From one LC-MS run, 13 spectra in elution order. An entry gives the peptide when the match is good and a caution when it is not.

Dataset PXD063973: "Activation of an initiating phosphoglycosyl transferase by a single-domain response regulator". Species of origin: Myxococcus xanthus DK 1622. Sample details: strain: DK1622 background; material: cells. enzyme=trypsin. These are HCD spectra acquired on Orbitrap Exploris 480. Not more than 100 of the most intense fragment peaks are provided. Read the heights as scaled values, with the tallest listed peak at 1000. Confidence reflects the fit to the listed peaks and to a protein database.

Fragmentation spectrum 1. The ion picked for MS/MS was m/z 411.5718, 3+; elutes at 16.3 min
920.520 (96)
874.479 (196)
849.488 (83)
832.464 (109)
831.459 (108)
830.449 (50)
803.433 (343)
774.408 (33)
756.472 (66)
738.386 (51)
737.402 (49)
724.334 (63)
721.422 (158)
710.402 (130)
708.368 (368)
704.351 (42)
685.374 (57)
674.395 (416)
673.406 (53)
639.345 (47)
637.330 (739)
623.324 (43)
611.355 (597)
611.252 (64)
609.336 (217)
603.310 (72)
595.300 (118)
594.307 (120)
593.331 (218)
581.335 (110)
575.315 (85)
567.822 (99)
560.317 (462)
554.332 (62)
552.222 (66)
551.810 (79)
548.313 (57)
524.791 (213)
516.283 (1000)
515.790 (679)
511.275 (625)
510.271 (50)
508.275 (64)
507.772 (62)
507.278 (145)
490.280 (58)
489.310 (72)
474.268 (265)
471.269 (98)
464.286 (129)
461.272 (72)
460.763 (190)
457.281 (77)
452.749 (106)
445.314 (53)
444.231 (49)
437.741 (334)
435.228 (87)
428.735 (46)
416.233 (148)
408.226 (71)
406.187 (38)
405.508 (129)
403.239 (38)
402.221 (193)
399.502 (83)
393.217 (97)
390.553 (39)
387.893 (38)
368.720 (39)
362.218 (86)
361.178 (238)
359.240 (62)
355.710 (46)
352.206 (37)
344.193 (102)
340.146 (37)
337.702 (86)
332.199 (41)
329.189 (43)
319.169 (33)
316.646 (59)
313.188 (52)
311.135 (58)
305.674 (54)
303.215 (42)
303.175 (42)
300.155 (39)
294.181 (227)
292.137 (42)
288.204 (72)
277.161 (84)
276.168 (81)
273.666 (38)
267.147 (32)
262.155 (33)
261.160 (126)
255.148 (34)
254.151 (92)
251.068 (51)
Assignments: y2 = 294.181, y4 = 464.286, y5 = 593.331, y6 = 721.422, y7 = 849.488, y8 = 920.520, y8++ = 460.763, y9++ = 524.791, y10++ = 581.335, y10+++ = 387.893, b3 = 313.188, y2-H2O = 276.168, y5-H2O = 575.315, y6-H2O++ = 352.206, y7-NH3 = 832.464, y9-H2O++ = 515.790, y9-NH3++ = 516.283, internal EGL = 300.155
Interpretation: AIQAQKEGLFK
Est. probability: 99%
Error: +0.9 ppm | Bonds covered: 8 of 10 | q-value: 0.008 | Protein's organism: Myxococcus xanthus

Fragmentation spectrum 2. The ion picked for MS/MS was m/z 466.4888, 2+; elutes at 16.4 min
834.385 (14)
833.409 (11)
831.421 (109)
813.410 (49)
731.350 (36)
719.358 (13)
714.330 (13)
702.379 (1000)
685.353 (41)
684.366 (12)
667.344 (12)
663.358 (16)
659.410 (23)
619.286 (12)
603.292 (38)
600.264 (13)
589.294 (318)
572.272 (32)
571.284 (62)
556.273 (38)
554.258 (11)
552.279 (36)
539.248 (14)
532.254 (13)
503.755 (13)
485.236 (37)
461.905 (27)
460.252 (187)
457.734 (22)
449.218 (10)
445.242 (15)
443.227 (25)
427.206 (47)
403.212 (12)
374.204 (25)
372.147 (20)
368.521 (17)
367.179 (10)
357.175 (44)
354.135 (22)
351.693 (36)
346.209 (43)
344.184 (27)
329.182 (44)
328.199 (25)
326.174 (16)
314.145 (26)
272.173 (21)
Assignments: none made
Interpretation: not identified
Several fragments fit a peptide of similar m/z: SLQAEMPR (2+), giving y2 = 272.173, b3 = 329.182, y3 = 403.212, y4 = 532.254, y5 = 603.292, y6 = 731.350

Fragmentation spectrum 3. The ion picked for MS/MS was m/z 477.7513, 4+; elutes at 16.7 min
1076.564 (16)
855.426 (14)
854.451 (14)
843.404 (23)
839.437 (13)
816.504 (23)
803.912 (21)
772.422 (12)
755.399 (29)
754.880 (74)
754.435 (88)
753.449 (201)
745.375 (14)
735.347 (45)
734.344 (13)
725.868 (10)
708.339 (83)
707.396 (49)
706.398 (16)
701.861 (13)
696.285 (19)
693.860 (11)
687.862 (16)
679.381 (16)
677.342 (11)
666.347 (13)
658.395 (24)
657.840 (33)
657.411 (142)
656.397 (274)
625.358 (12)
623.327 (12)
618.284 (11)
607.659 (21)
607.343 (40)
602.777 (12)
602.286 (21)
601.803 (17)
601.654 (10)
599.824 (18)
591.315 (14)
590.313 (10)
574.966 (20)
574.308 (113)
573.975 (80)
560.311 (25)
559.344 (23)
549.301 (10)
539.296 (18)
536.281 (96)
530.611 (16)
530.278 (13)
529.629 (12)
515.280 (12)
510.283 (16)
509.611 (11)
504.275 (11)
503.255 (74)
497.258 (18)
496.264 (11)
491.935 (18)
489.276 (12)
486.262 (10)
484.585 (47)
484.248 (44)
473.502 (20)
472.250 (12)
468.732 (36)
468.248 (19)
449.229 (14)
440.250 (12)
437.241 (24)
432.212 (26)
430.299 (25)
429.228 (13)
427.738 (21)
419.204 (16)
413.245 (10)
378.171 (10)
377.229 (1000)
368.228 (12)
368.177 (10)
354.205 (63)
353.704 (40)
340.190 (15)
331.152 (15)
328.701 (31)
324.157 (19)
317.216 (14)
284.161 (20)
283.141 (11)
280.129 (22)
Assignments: none made
Interpretation: unassigned

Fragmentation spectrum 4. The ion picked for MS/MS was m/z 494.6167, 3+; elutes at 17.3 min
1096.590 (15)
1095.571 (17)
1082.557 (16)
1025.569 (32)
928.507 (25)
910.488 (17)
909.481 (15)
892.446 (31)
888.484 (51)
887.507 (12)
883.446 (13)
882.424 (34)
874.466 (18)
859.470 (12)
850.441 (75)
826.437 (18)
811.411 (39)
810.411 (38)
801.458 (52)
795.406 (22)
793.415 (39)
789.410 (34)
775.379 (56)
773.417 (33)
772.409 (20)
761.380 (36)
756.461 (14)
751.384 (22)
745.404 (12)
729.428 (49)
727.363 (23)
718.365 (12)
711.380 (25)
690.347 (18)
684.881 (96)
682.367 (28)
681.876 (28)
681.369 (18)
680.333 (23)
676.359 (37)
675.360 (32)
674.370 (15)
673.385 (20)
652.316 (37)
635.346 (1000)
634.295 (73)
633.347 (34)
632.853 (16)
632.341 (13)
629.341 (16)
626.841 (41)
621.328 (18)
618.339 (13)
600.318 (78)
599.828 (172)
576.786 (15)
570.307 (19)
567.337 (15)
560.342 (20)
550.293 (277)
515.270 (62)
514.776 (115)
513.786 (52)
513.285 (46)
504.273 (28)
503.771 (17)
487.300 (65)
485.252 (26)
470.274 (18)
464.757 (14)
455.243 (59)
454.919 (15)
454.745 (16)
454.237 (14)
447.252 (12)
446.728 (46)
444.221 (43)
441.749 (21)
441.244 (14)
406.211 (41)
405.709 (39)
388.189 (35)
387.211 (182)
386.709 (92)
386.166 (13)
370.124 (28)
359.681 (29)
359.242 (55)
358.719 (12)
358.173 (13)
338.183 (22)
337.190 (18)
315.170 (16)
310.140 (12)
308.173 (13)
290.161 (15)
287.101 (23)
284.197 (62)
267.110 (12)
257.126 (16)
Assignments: y9++ = 514.776, y10++ = 550.293, y11++ = 599.828, y12++ = 635.346, y13++ = 684.881, b3 = 284.197, y5-NH3 = 567.337, y6-NH3 = 727.363, y7-NH3 = 826.437, y10-NH3 = 1082.557, internal AGQ = 257.126
Interpretation: LVAVAGQVC(cam)GPVRR
Est. probability: 90%
Error: -0.9 ppm | Bonds covered: 5 of 13 | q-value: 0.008 | Protein's organism: Myxococcus xanthus

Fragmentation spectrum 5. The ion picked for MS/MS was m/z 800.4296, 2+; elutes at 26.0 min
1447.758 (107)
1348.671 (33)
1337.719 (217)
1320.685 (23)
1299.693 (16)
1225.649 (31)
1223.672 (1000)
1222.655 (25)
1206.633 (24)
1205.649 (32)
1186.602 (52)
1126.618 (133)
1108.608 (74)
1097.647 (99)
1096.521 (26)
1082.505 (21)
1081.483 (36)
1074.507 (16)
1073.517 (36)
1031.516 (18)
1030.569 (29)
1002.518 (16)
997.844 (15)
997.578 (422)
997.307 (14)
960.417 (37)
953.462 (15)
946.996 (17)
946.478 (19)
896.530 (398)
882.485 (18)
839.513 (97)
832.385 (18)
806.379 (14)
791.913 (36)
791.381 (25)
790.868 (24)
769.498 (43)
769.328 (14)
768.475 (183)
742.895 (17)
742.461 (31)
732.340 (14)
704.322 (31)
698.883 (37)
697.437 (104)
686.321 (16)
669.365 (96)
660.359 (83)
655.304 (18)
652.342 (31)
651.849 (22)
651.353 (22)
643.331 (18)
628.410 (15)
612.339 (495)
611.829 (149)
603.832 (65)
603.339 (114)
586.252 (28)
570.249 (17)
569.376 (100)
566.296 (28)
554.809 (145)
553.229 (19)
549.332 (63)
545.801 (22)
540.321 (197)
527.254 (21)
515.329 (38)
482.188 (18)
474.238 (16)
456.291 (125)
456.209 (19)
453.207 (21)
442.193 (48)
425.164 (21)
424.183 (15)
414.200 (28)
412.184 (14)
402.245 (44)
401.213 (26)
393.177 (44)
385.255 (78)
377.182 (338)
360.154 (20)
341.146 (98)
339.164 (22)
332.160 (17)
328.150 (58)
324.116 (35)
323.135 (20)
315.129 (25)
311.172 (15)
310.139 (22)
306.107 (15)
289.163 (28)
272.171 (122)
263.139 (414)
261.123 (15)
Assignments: none made
Interpretation: not identified

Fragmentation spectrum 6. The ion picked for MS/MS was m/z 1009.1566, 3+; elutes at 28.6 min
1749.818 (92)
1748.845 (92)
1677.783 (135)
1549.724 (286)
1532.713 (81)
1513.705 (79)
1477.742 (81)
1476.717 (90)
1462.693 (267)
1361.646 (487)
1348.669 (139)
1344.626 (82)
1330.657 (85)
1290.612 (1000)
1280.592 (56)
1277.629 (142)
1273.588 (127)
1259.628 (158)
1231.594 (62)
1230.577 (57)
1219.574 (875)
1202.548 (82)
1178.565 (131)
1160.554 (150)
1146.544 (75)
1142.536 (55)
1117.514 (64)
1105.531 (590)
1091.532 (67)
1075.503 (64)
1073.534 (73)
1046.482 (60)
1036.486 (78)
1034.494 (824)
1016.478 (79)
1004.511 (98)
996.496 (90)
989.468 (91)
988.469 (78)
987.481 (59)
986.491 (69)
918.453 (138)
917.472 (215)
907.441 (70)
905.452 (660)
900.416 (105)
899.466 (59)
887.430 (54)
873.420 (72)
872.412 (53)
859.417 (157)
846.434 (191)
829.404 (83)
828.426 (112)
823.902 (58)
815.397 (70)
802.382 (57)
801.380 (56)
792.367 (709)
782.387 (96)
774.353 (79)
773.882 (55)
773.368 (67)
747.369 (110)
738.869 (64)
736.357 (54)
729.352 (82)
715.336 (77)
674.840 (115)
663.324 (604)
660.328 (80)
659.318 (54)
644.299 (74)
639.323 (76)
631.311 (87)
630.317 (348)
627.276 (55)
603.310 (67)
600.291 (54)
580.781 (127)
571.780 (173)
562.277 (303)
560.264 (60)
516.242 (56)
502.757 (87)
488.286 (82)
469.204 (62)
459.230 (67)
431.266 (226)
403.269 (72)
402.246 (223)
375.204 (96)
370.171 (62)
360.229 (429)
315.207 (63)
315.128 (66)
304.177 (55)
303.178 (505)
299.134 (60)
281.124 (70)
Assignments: none made
Interpretation: unknown

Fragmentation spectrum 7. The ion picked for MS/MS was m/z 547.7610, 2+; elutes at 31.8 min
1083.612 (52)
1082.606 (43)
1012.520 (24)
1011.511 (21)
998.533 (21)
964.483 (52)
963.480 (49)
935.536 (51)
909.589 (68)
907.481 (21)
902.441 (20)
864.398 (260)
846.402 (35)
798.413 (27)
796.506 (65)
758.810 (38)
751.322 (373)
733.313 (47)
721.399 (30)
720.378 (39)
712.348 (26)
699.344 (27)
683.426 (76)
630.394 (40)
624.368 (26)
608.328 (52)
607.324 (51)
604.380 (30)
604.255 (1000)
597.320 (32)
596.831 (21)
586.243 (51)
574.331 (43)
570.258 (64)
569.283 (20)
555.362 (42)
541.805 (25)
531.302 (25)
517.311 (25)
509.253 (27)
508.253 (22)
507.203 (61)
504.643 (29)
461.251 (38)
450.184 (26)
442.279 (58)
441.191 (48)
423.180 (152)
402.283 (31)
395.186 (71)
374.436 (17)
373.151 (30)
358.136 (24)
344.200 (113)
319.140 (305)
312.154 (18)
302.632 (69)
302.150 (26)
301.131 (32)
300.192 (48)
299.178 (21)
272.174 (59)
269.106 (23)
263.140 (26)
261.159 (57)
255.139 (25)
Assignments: y7 = 751.322, y8 = 864.398, y9 = 963.480, b3 = 344.200, y6-H2O++ = 302.632, y7-H2O = 733.313, y8-H2O = 846.402, y9 iso1 = 964.483
Interpretation: MVLEGDSTSR
Est. probability: 60%

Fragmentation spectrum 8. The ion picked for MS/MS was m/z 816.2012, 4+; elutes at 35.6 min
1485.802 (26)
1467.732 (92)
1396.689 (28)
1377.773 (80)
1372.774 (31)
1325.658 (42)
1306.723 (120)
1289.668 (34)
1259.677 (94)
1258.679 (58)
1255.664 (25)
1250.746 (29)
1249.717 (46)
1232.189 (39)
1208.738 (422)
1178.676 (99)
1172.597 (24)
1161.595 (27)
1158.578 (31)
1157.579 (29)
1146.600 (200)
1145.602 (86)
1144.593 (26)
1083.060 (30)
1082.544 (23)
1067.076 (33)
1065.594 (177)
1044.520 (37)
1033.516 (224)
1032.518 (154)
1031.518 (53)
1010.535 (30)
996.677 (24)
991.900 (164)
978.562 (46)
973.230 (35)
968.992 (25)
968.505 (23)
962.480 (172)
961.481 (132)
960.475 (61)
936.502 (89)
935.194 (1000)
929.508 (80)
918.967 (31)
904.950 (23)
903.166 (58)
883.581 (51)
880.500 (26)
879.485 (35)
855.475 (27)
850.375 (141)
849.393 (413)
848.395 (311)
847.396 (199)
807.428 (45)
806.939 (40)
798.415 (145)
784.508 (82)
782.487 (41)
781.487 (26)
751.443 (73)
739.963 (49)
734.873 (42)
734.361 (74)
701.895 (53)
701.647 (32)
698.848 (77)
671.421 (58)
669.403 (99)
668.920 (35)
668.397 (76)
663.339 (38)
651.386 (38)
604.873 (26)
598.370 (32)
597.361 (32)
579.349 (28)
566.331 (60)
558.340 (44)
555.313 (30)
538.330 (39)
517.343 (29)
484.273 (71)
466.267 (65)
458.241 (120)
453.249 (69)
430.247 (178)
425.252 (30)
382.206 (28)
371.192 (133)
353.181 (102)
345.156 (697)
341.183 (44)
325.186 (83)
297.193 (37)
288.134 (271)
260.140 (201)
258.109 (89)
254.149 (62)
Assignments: none made
Interpretation: unidentified
Several fragments fit a peptide of similar m/z: GPVAGALSQVSFGSLLK (2+), giving b3 = 254.149, b4 = 325.186, b5 = 382.206, b6 = 453.249, b7 = 566.331, y9 = 978.562, y10 = 1065.594, y11 = 1178.676, y12 = 1249.717, y14 = 1377.773

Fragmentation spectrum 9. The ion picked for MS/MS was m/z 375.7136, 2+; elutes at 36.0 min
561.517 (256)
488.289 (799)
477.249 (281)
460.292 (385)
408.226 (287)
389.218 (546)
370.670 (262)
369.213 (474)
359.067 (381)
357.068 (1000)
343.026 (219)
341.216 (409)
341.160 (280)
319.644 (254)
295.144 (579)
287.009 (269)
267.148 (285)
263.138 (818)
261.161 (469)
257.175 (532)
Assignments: none made
Interpretation: no reliable match

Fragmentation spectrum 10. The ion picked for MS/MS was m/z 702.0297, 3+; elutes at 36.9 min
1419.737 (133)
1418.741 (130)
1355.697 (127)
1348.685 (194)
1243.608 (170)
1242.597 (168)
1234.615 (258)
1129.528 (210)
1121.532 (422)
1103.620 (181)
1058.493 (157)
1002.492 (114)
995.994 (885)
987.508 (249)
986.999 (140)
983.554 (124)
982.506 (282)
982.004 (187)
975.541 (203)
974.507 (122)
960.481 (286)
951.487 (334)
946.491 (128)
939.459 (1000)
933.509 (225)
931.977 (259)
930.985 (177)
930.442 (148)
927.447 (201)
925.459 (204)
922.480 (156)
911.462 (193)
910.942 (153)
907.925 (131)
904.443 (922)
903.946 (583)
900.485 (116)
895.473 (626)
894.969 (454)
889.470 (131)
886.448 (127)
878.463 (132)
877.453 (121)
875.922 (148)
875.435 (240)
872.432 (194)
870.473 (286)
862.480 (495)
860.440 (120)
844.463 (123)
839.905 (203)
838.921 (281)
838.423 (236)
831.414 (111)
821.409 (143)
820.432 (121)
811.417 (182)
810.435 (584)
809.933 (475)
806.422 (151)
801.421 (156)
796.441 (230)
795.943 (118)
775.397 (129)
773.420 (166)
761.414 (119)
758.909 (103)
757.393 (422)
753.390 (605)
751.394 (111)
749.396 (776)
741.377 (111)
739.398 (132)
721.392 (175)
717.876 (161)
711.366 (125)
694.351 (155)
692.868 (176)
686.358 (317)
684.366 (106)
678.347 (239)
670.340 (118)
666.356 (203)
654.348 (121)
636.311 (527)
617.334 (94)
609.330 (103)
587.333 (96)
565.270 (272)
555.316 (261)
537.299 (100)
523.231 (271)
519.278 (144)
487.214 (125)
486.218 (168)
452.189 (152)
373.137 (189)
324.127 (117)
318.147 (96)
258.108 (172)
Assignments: none made
Interpretation: no peptide assigned

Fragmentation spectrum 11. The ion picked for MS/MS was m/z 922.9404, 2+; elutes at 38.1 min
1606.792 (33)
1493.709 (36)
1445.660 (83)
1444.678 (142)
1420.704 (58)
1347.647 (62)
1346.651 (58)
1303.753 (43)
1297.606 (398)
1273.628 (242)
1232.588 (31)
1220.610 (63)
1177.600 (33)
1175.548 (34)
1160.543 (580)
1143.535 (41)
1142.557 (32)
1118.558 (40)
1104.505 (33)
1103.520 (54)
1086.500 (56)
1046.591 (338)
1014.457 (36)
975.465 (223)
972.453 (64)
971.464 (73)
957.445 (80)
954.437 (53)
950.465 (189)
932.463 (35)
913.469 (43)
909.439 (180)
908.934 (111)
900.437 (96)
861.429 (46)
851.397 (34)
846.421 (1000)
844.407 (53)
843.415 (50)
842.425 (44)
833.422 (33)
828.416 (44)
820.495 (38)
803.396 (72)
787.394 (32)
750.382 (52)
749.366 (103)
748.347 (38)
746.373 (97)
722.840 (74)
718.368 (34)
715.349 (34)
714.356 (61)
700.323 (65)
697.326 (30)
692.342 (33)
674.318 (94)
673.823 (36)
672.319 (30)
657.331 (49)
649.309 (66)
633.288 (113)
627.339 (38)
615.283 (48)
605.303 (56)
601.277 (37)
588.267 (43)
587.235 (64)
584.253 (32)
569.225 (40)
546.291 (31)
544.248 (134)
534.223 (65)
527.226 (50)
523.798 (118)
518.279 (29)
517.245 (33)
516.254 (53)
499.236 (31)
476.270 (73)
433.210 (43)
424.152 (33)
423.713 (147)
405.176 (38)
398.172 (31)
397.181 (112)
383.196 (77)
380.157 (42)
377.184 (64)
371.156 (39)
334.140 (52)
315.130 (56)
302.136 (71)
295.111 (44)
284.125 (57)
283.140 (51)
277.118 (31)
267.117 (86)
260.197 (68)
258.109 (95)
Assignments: y11 = 1297.606, y11++ = 649.309, y12 = 1444.678, y12++ = 722.840, b3 = 302.136, b3-H2O = 284.125, b4-H2O = 383.196
Interpretation: EATVFPSEEDLFSAFR
Est. probability: 30%
Probably mixed in: AEGFEVLGFPANNFLGQEPGSESEIK (3+), giving b3 = 258.109, y2 = 260.197, b4 = 405.176, y4 = 476.270, b5 = 534.223, b6 = 633.288, b7 = 746.373, y7 = 749.366, b8 = 803.396, y8 = 846.421, b9 = 950.465, y9 = 975.465, y10 = 1103.520, b11 = 1118.558, y11 = 1160.543, y12 = 1273.628, y13 = 1420.704, b14 = 1493.709, b15 = 1606.792

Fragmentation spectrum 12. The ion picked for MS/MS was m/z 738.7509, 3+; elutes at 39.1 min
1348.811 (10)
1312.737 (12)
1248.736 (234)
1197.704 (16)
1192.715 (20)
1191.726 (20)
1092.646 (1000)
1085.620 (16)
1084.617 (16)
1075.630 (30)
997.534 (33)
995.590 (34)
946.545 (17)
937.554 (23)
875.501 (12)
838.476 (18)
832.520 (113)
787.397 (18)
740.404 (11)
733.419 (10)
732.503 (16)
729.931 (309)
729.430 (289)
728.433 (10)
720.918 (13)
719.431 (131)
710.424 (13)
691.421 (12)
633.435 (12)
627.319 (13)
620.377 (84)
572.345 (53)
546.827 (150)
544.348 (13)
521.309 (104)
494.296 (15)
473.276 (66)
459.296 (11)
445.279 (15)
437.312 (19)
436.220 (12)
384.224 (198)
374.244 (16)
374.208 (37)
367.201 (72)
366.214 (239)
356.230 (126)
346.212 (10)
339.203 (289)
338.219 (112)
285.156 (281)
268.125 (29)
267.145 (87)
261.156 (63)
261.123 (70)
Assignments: none made
Interpretation: no peptide assigned
Several fragments fit a peptide of similar m/z: QVGVPYIVVFLNK (2+), giving y2 = 261.156, b3 = 285.156, b4 = 384.224, y4 = 521.309, y5 = 620.377, y8 = 995.590, y9 = 1092.646, y11 = 1248.736

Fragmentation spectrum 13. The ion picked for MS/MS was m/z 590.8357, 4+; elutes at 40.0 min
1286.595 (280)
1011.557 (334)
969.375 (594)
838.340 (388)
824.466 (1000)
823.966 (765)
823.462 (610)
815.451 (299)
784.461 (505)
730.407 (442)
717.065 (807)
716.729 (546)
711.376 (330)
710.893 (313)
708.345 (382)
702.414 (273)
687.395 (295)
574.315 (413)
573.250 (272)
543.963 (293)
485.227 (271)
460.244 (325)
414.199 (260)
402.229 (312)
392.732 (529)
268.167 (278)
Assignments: none made
Interpretation: unidentified